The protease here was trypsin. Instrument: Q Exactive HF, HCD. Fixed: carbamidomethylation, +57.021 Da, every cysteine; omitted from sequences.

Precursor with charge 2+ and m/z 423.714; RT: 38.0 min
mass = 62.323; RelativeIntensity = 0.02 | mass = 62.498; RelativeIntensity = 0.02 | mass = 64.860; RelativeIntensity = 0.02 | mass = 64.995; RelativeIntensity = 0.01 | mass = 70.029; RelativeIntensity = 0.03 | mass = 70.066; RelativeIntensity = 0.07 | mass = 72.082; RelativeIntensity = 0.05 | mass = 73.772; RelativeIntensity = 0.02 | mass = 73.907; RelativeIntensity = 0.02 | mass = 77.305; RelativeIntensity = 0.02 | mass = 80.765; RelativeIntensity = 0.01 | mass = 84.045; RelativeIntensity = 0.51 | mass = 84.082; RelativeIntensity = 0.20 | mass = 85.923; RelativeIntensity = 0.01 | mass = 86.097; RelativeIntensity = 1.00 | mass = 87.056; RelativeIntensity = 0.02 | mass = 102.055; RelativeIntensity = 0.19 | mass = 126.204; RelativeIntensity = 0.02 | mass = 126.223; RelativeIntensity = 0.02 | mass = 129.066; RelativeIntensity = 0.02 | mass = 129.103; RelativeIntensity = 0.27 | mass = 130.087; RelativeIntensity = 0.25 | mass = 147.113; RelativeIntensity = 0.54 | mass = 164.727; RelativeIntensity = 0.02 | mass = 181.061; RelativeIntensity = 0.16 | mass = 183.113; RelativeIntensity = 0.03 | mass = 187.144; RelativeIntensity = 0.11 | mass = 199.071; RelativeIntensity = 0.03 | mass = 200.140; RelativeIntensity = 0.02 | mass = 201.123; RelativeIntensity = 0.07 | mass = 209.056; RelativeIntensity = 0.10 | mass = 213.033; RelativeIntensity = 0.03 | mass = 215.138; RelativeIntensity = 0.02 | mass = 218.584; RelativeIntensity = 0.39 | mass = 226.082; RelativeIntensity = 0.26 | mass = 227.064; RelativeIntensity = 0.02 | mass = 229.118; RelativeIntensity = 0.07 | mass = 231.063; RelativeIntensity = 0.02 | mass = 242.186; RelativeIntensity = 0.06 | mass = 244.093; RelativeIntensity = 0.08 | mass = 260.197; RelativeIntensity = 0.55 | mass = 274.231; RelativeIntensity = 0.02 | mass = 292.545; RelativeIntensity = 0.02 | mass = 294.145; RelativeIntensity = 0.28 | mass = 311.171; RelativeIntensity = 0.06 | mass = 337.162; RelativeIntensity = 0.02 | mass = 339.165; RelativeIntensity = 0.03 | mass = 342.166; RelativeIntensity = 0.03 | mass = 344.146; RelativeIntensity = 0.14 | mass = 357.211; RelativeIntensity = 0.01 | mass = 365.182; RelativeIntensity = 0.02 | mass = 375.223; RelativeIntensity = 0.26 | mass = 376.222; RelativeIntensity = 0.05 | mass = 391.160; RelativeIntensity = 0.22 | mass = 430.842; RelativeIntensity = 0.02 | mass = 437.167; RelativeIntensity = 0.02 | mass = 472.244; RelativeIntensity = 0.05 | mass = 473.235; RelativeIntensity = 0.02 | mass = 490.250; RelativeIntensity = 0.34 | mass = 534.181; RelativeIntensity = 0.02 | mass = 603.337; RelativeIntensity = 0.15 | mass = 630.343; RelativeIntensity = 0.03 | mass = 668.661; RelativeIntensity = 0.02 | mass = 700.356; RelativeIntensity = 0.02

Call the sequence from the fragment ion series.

For precursor m/z 423.714 and charge 2+: neutral mass 845.413 Da.

From the C-terminus, the y series, with water plus one proton (19.018) as its origin:
y1 147.113: +128.095 = K
y2 260.197: +113.084 = L/I
y3 375.223: +115.026 = D
y4 490.250: +115.027 = D
y5 603.337: +113.087 = L/I
The gap from the last y ion to the whole peptide (MH+) is 243.08, which corresponds to possibly D + Q, or E + N, or G + W (order not shown)

These steps get as far as [gap 243.08]LDDLK, leaving the gaps open. I and L are not distinguished.

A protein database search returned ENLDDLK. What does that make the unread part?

243.08 = EN (calculated 243.086)
The peptide's calculated mass is 845.413 Da.

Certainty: secure
Assignments:
147.11,y1+
260.20,y2+
375.22,y3+
490.25,y4+
603.34,y5+
244.09,b2+
129.10,y1-H2O+
130.09,y1-NH3+
242.19,y2-H2O+
357.21,y3-H2O+
472.24,y4-H2O+
700.36,y6-NH3+
226.08,b2-H2O+
227.06,b2-NH3+
339.17,b3-H2O+
102.06,a1+
201.12,int. LD-CO
229.12,int. LD
231.06,int. DD
344.15,int. LDD
84.05,immonium E-H2O
84.08,immonium K-NH3
86.10,immonium L/I
87.06,immonium N